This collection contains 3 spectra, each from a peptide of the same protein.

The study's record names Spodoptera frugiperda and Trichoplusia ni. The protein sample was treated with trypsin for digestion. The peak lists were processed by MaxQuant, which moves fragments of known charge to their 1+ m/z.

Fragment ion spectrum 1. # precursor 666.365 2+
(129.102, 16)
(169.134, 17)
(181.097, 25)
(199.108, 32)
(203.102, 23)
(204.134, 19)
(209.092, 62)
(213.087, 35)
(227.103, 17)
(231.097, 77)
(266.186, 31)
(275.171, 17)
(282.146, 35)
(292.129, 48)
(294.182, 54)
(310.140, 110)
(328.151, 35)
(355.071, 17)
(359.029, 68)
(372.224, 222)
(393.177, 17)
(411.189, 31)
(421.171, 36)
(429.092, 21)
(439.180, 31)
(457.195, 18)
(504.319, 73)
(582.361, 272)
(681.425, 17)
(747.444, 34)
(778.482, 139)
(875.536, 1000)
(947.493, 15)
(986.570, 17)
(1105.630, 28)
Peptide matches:
- EPTEPPVPLPAGK [99%]
Assigned peaks: y9+ (875.536) | y6+ (582.361) | y4+ (372.224) | y8+ (778.482) | b3-H2O+ (310.140) | internal TE (231.097) | internal PPVPL (504.319) | b2-H2O+ (209.092) | internal PPV (294.182) | b3+ (328.151) | internal TE-H2O (213.087) | a2+ (199.108) | b4-H2O+ (439.180) | y11+ (1105.630) | internal TE-CO (203.102) | y2+ (204.134) | b4+ (457.195) | b2+ (227.103) | y10-H2O+ (986.570) | y3+ (275.171) | y7+ (681.425) | y1-H2O+ (129.102)

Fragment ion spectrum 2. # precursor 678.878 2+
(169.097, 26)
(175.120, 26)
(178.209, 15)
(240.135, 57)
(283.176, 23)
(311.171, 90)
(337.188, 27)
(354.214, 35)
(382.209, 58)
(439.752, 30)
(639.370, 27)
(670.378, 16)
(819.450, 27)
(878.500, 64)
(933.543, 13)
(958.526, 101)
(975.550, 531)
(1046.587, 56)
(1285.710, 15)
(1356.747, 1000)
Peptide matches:
- APAAAPPAAPGGRPR [99%]
Assigned peaks: precursor+ (1356.747) | y10+ (975.550) | y10-NH3+ (958.526) | b4+ (311.171) | y9+ (878.500) | b5+ (382.209) | b3+ (240.135) | y11+ (1046.587) | a5+ (354.214) | y9++ (439.752) | internal AAPP (337.188) | y6+ (639.370) | y1+ (175.120) | b2+ (169.097) | a4+ (283.176) | y14+ (1285.710)

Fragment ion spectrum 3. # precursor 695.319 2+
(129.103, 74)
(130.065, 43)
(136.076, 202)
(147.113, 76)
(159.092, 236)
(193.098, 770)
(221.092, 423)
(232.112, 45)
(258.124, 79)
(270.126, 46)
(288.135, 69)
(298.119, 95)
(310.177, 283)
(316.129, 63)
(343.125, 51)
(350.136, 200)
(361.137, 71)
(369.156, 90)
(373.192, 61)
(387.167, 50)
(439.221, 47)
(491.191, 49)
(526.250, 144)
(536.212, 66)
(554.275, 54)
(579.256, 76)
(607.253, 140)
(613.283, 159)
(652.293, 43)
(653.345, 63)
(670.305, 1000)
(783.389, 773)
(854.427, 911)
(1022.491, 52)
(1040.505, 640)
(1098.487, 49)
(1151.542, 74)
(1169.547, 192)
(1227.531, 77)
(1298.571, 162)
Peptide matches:
- GYEWAIGSSEYK [99%]
Assigned peaks: y6+ (670.305) | y8+ (854.427) | y7+ (783.389) | a2+ (193.098) | y9+ (1040.505) | b2+ (221.092) | y2+ (310.177) | imm(W) (159.092) | imm(Y) (136.076) | b3+ (350.136) | y10+ (1169.547) | y5+ (613.283) | y4+ (526.250) | b5+ (607.253) | internal EW-H2O (298.119) | internal EWA-H2O (369.156) | internal WA (258.124) | y1+ (147.113) | a5+ (579.256) | y1-H2O+ (129.103) | y10-H2O+ (1151.542) | internal GSSE (361.137) | internal EW-CO (288.135) | b4+ (536.212) | internal EW (316.129) | y9-H2O+ (1022.491) | internal EWA (387.167) | y3+ (439.221) | y6-H2O+ (652.293)

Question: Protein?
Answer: Protein DEK (LOC113494226, A0A7E5VIU7, Trichoplusia ni).

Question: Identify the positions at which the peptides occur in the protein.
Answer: EPTEPPVPLPAGK (214-226), GYEWAIGSSEYK (274-285), APAAAPPAAPGGRPR (341-355).

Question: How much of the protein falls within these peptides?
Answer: That is 40 of 646 residues, so 6%.